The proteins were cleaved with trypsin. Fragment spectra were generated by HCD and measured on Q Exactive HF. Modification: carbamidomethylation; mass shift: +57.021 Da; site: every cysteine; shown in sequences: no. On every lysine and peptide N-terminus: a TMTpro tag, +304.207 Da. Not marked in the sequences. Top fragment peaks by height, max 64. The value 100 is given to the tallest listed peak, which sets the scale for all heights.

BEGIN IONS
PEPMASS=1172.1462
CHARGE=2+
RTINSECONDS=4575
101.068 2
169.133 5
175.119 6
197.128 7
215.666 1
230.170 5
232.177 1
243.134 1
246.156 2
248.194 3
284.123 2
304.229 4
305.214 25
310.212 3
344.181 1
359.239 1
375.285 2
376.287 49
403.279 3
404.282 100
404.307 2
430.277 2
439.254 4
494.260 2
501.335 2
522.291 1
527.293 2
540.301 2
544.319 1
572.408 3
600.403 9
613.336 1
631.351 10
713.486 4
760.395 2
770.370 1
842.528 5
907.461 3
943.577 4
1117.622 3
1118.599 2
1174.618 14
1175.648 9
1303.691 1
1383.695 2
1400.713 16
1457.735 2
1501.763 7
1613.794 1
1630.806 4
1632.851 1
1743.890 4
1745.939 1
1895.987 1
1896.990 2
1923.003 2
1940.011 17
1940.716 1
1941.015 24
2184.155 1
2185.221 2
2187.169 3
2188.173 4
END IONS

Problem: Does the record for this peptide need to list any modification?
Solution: Nope.

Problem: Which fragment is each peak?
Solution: 175.119 -> y1 | 246.156 -> y2 | 359.239 -> y3 | 430.277 -> y4 | 544.319 -> y5 | 631.351 -> y6 | 760.395 -> y7 | 907.461 -> y8 | 1174.618 -> y11 | 1400.713 -> y13 | 1501.763 -> y14 | 1630.806 -> y15 | 1743.890 -> y16 | 1940.011 -> y18 | 404.282 -> b1 | 501.335 -> b2 | 600.403 -> b3 | 713.486 -> b4 | 842.528 -> b5 | 943.577 -> b6 | 527.293 -> y5-NH3 | 613.336 -> y6-H2O | 1383.695 -> y13-NH3 | 1896.990 -> b15-NH3 | 376.287 -> a1 | 572.408 -> a3 | 169.133 -> int. PV-CO | 197.128 -> int. PV | 243.134 -> int. LE | 284.123 -> int. PEG | 310.212 -> int. PVL | 344.181 -> int. LET | 439.254 -> int. PVLE | 494.260 -> int. PEGPI | 540.301 -> int. PVLET | 305.214 -> cleaved tag | 1941.015 -> y18+i

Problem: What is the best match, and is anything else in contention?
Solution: VPVLETPEGPIFESNAIAR
Confidence: 99%
Other contenders: -